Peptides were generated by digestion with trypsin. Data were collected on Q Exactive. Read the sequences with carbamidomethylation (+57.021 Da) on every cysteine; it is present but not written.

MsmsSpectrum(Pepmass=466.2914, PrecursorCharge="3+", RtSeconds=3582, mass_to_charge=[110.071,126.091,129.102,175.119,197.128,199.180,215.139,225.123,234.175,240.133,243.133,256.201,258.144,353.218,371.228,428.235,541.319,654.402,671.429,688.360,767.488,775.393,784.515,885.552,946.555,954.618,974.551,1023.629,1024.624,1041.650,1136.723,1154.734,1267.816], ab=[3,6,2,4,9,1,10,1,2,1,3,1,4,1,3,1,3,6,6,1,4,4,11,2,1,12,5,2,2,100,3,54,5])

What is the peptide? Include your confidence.
ELISK(ac)ILLNRR, almost certain

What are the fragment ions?
y8: 1041.65
y9: 1154.73
y7: 954.62
y6: 784.52
a2: 215.14
y5: 671.43
y5-NH3: 654.40
immonium K(ac)-NH3: 126.09
y10: 1267.82
internal SK(ac): 258.14
y6-NH3: 767.49
y1: 175.12
y9-H2O: 1136.72
y4-NH3: 541.32
b2: 243.13
internal ISK(ac): 371.23
y8-NH3: 1024.62
internal ISK(ac)-H2O: 353.22
b2-H2O: 225.12
y3-NH3: 428.24
internal SK(ac)-H2O: 240.13

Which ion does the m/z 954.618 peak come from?
m/z 954.618 = y7; the last 7 residues (KILLNRR), charge 1+.